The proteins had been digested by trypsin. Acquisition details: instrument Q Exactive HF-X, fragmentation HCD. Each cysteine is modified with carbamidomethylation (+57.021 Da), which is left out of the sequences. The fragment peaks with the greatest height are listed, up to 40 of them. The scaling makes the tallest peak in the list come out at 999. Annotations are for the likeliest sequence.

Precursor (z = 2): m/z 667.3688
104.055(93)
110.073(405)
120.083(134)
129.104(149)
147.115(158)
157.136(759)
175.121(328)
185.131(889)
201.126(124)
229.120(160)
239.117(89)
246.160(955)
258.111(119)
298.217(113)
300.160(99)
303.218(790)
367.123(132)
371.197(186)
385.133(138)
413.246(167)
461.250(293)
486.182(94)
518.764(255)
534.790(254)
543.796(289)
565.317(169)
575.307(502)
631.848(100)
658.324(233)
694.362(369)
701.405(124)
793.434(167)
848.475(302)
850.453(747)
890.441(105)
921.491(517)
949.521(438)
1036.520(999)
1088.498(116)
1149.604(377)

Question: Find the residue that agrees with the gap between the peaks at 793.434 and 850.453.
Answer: The spacing comes out at 57.019. That corresponds to glycine (G), residue mass 57.021.

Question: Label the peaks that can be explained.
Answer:
y1	175.121
y2	303.218
y4	565.317
y5	694.362
y6	793.434
y7	850.453
y8	921.491
y8++	461.250
y9	1036.520
y9++	518.764
y10	1149.604
y10++	575.307
y11++	631.848
b2	185.131
b3	298.217
b4	413.246
a2	157.136
internal ID-CO	201.126
internal ID	229.120
internal IDA	300.160
imm(F)	120.083

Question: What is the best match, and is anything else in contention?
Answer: {"ALIDAGVEFDKR": "99%"}

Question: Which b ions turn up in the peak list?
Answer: b2, b3 and b4.